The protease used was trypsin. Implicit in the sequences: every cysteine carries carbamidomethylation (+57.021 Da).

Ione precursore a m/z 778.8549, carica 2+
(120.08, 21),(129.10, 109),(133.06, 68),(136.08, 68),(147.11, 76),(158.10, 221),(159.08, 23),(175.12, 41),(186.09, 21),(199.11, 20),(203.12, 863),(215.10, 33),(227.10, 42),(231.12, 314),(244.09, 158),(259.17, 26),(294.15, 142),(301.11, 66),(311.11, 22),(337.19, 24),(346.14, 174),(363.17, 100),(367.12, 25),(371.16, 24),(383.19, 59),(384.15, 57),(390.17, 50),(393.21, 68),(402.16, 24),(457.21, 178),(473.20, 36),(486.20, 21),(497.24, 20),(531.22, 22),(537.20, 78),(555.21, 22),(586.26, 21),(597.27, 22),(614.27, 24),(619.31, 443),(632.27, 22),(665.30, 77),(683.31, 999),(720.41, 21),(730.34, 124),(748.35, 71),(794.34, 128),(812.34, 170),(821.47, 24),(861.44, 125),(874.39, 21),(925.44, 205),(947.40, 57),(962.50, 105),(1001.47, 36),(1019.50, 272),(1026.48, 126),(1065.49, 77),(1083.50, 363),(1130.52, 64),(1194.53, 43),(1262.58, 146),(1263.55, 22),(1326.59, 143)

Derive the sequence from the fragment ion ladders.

The precursor is at m/z 778.8549, its charge is 2+, and its neutral mass is 1555.695 Da.

y series, reading in from the C-terminus, initial value water plus a proton (19.018):
y1 147.11: +128.09 = K
y2 294.15: +147.04 = M(+15.99)
y3 457.21: +163.06 = Y
y4 586.26: +129.05 = E
y5 683.31: +97.05 = P
y6 812.34: +129.03 = E
y7 925.44: +113.10 = L/I
y8 1026.48: +101.04 = T
y9 1083.50: +57.02 = G
y11 1326.59: +243.09 = a gap that fits D + Q, or E + N, or G + W (order open)
How far from the last y ion to MH+? 230.11 = a gap that fits M + V (order open)

Starting from a proton (1.007), the b series reads from the N-terminus:
b2 231.12: +230.11 = a gap that fits M + V (order open)
b3 346.14: +115.02 = D
b5 531.22: +185.08 = a gap that fits A + N, or G + Q (order open)
b6 632.27: +101.05 = T
b8 874.39: +242.12 = a gap that fits E + L/I, or K + N, or N + Q (order open)
b(n) 1263.55: +389.16 = residues left unassigned
Spacing between the final b ion and MH+ minus water: 275.14 = a gap that fits F + Q, or K + M(+15.99) (order open)

b 346.14 plus y 1083.50 differs from the neutral mass plus two protons by 128.07 = Q

Combined: [gap 230.11]DQGTLEPEYM(+15.99)K. These steps give only the mass of each gap. I and L are not distinguished.

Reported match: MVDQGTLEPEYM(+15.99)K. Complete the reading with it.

- MV: calculated 230.109, observed 230.11
The peptide's calculated mass is 1555.690 Da.

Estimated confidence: 0.99
Ion assignments:
129.10  y1-H2O
136.08  immonium Y
147.11  y1
159.08  internal GT
186.09  internal QG
199.11  internal EP-CO
203.12  a2
215.10  internal VD
227.10  internal EP
231.12  b2
244.09  internal DQ
294.15  y2
301.11  internal DQG
311.11  internal YM(+15.99)
346.14  b3
390.17  internal PEY
393.21  y3-CH4SO
402.16  internal DQGT
457.21  y3
531.22  b5
537.20  internal PEYM(+15.99)
586.26  y4
597.27  y10-H2O^2+
614.27  b6-H2O
619.31  y5-CH4SO
632.27  b6
665.30  y5-H2O
683.31  y5
748.35  y6-CH4SO
794.34  y6-H2O
812.34  y6
861.44  y7-CH4SO
874.39  b8
925.44  y7
1019.50  y9-CH4SO
1026.48  y8
1065.49  y9-H2O
1083.50  y9
1194.53  y10-NH3
1262.58  y11-CH4SO
1263.55  b11
1326.59  y11